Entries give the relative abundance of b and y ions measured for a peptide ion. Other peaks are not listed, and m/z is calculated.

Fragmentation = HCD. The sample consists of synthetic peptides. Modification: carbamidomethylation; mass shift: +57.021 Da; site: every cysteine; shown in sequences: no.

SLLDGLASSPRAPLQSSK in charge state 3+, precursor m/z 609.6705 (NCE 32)
147.113 120 y1
201.123 730 b2
225.121 12 y4^2
234.145 84 y2
314.207 49 b3
321.177 143 y3
429.234 36 b4
449.235 37 y4
492.285 36 y9^2
535.801 54 y10^2
579.317 160 y11^2
599.340 15 b6
614.836 367 y12^2
659.372 52 y6
671.378 128 y13^2
699.889 791 y14^2
757.402 999 y15^2
757.409 999 b8
813.944 949 y16^2
870.486 16 y17^2
983.563 99 y9
1070.595 53 y10
1157.627 119 y11
1228.664 78 y12

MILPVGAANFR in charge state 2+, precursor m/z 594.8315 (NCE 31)
175.119 35 y1
245.132 531 b2
358.216 78 b3
367.701 10 y7^2
416.227 526 y8^2
436.230 14 y3
455.269 10 b4
472.769 228 y9^2
507.267 31 y4
578.305 29 y5
635.326 253 y6
734.394 122 y7
831.447 999 y8
944.531 198 y9
1057.615 12 y10

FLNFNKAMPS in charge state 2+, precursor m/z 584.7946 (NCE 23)
203.103 999 y2
261.160 157 b2
334.143 44 y3
375.203 71 b3
397.697 3 y7^2
418.227 9 b7^2
454.718 14 y8^2
483.747 5 b8^2
511.260 13 y9^2
522.271 15 b4
532.273 15 b9^2
533.275 16 y5
636.314 14 b5
647.318 62 y6
764.409 16 b6
794.387 70 y7
835.446 89 b7
908.429 264 y8
966.487 569 b8
1021.514 19 y9

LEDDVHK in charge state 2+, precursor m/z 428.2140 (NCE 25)
147.113 190 y1
243.134 356 b2
284.172 140 y2
307.151 13 y5^2
358.161 25 b3
371.672 45 y6^2
383.240 116 y3
473.188 24 b4
498.267 93 y4
613.294 999 y5
709.315 50 b6
742.337 759 y6

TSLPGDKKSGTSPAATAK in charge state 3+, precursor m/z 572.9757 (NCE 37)
147.113 219 y1
189.087 343 b2
218.150 162 y2
279.666 66 y6^2
319.198 146 y3
390.235 88 y4
558.325 290 y6
573.828 206 y12^2
645.357 134 y7
659.852 114 y14^2
699.367 164 b7
699.865 79 b15^2
708.378 999 y15^2
764.920 180 y16^2
803.426 135 y9
890.458 357 y10
1018.553 156 y11